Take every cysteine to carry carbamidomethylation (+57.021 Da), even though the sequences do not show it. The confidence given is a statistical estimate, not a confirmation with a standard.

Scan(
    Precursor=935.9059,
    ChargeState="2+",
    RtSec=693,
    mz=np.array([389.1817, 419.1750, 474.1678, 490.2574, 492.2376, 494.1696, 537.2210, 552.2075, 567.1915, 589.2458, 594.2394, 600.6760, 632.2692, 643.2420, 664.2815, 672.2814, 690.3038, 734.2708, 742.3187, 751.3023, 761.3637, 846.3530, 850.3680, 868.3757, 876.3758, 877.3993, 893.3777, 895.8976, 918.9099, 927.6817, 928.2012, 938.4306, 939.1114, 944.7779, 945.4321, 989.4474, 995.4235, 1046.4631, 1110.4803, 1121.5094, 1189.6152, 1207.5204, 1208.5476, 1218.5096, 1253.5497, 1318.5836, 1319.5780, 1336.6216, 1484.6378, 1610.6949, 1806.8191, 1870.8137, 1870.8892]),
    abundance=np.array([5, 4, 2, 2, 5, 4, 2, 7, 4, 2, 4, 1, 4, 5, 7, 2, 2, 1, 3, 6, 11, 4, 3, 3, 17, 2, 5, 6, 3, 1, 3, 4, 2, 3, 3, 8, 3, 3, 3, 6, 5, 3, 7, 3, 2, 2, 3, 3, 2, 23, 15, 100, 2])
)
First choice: M(ox)IQM(ox)QSMLDAADNSGAR
ID confidence: secure, 99%
Runners-up: n/a
Calculated monoisotopic mass: 1869.8019 Da | Precursor error: -2.5 ppm | Precursor neutral mass: 1869.797 Da | Order not shown by the fragments: M1-I2, M4-Q5, A11-R17
Ion assignments: b3+ at 389.1817 | int M(ox)QSM at 494.1696 | b5+ at 664.2815 | y7+ at 690.3038 | b6-NH3+ at 734.2708 | b6+ at 751.3023 | y8+ at 761.3637 | y9+ at 876.3758 | y10+ at 989.4474 | b8+ at 995.4235 | b9+ at 1110.4803 | y12+ at 1207.5204 | y13-NH3+ at 1318.5836 | y13-NH3+ iso1 at 1319.5780 | y15+ at 1610.6949

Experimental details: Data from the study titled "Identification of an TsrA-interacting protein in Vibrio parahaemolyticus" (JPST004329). The sample: organism: Vibrio parahaemolyticus; strain: RIMD2210633. The enzyme used for digestion was trypsin.